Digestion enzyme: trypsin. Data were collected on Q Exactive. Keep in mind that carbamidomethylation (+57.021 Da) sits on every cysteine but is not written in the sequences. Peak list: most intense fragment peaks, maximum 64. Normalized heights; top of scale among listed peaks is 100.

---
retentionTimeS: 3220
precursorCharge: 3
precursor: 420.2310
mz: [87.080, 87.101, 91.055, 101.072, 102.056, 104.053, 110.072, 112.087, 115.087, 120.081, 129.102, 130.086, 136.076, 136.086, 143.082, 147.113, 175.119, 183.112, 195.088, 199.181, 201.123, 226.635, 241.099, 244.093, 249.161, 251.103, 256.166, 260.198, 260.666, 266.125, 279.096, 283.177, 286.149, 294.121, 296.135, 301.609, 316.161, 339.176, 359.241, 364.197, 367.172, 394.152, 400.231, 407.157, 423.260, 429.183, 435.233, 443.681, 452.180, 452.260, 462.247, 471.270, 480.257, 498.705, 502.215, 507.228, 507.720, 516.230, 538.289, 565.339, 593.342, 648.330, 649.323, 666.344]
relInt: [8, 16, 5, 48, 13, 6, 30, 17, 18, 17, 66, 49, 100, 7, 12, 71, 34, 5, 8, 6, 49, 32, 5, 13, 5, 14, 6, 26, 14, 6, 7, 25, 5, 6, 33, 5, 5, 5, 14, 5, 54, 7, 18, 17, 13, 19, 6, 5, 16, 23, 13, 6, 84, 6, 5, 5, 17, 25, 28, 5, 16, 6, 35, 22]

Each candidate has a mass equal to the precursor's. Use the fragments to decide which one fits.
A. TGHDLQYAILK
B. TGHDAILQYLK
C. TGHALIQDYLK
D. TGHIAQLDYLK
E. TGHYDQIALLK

Option C, TGHALIQDYLK. Ion matches (b and y): 3 for A, 4 for B, 9 for C, 6 for D and 3 for E.

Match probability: 99%
Matched peaks:
101.072 → immonium Q
110.072 → immonium H
129.102 → y(1)-18
130.086 → y(1)-17
136.076 → immonium Y
147.113 → y(1)
195.088 → internal GH
244.093 → internal QD
251.103 → internal DY-28
260.198 → y(2)
266.125 → internal GHA
279.096 → internal DY
296.135 → b(3)
339.176 → a(4)
367.172 → b(4)
407.157 → internal QDY
423.260 → y(3)
452.260 → a(5)
462.247 → b(5)-18
480.257 → b(5)
538.289 → y(4)
593.342 → b(6)
648.330 → y(5)-18
649.323 → y(5)-17
666.344 → y(5)